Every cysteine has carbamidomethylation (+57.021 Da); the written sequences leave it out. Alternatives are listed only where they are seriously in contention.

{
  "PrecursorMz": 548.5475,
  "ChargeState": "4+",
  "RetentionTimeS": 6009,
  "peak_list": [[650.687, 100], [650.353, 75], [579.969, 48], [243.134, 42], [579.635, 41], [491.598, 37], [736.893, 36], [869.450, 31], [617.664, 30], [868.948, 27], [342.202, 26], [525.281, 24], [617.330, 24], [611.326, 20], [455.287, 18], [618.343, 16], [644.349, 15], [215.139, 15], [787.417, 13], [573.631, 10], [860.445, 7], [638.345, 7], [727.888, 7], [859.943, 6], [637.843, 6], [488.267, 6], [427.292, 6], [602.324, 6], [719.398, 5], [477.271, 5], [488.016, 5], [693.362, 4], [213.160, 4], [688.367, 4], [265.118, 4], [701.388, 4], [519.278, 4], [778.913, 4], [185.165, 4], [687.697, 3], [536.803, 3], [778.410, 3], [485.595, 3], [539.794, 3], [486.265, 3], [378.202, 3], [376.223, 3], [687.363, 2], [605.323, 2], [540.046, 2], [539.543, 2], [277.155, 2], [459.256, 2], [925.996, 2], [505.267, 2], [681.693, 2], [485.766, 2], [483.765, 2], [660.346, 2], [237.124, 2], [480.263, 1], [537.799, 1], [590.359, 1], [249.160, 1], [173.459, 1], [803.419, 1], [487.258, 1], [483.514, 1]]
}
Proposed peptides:
#1 IEVLYTPTAMIRPEPAHPR, very strong, 99%
Share of listed intensity explained: 87% | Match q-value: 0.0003 | Organism: Mus musculus | Neutral mass: 2190.161 Da | Order not fixed by the main ion series: I11-R12, P13-P15, A16-R19
Peak annotations:
m/z 650.69: y17³⁺ 13C
m/z 650.35: y17³⁺
m/z 579.97: y15³⁺ 13C
m/z 243.13: b2
m/z 579.64: y15³⁺
m/z 491.60: y13³⁺
m/z 736.89: y13²⁺
m/z 869.45: y15²⁺ 13C
m/z 617.66: y16³⁺ 13C
m/z 868.95: y15²⁺
m/z 342.20: b3
m/z 525.28: y14³⁺
m/z 617.33: y16³⁺
m/z 455.29: b4
m/z 215.14: a2
m/z 787.42: y14²⁺
m/z 860.45: y15-H2O²⁺ 13C
m/z 638.35: y11²⁺ 13C
m/z 727.89: y13-H2O²⁺
m/z 859.94: y15-H2O²⁺
m/z 637.84: y11²⁺
m/z 488.27: y17⁴⁺ 13C
m/z 427.29: a4
m/z 602.32: y10²⁺
m/z 719.40: b6
m/z 477.27: internal VLYT
m/z 488.02: y17⁴⁺
m/z 693.36: y18³⁺
m/z 213.16: internal VL
m/z 688.37: y12²⁺
m/z 265.12: internal YT
m/z 701.39: b6-H2O
m/z 778.91: y14-H2O²⁺ 13C
m/z 185.17: internal VL-CO
m/z 536.80: y9²⁺
m/z 778.41: y14-H2O²⁺
m/z 378.20: internal LYT
m/z 376.22: internal VLY
m/z 277.16: internal LY
m/z 505.27: internal EVLY
m/z 237.12: internal YT-CO
m/z 480.26: y4
m/z 249.16: internal LY-CO
m/z 803.42: y7

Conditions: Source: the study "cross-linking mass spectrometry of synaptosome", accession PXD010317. The sample was sourced from Mus musculus. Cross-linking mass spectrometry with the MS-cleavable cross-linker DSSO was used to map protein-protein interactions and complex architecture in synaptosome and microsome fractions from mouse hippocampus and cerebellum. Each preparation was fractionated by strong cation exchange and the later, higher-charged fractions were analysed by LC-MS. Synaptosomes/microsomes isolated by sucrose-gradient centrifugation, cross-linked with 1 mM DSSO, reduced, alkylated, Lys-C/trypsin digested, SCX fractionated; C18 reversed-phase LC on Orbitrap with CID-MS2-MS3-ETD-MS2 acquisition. Conditions of this sample: run type: fraction series; strain: C57BL/6; material: hippocampus; extract: synaptosome fraction; treatment: DSSO cross-linking; fraction: SCX fraction 17. Digestion of the proteins employed trypsin. How were the spectra acquired? On LTQ Orbitrap Elite, using CID.